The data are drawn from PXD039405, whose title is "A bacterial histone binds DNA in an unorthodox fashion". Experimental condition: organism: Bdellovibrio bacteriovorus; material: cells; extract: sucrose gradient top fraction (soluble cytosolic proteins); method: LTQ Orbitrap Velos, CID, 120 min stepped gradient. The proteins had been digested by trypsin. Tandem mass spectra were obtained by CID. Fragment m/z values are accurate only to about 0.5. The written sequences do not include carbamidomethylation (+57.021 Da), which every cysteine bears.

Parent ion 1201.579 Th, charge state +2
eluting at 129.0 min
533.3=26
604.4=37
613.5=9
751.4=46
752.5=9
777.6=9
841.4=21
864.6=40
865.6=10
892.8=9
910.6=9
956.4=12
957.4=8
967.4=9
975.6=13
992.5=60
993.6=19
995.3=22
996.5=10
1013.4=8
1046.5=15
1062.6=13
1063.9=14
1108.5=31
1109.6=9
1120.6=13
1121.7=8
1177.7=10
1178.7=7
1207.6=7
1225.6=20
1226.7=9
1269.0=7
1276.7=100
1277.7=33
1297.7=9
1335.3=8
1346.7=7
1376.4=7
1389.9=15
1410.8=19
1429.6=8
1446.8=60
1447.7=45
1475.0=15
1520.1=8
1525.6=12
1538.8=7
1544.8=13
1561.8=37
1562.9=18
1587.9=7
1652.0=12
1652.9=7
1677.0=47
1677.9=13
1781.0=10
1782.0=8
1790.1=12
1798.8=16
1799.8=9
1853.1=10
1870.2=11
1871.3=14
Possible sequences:
  YGFNMIDDGLVGQQLFAGEATR, favoured
  FGFNM(ox)IDDGLVGQQLFAGEATR, outside chance
More than one peptide fits the precursor and some of the fragments.
Ions assigned (top candidate):
1276.7	y12
992.5	y9
1446.8	y14
1677.0	y16
751.4	y7
1447.7	y14 M+1
864.6	y8
604.4	y6
1561.8	y15
1277.7	y12 M+1
1108.5	b10-H2O
533.3	y5
841.4	b7
1225.6	b11
1410.8	b13
993.6	y9 M+1
1562.9	y15 M+1
1798.8	b16
1389.9	y13
1677.9	y16 M+1
1544.8	y15-NH3
1120.6	y10
956.4	b8
865.6	y8 M+1
1781.0	b16-H2O
1177.7	y11
752.5	y7 M+1
1226.7	b11 M+1
1799.8	b16 M+1
1782.0	b16-H2O M+1
1121.7	y10 M+1
957.4	b8 M+1
1013.4	b9
1538.8	b14
1178.7	y11 M+1
1207.6	b11-H2O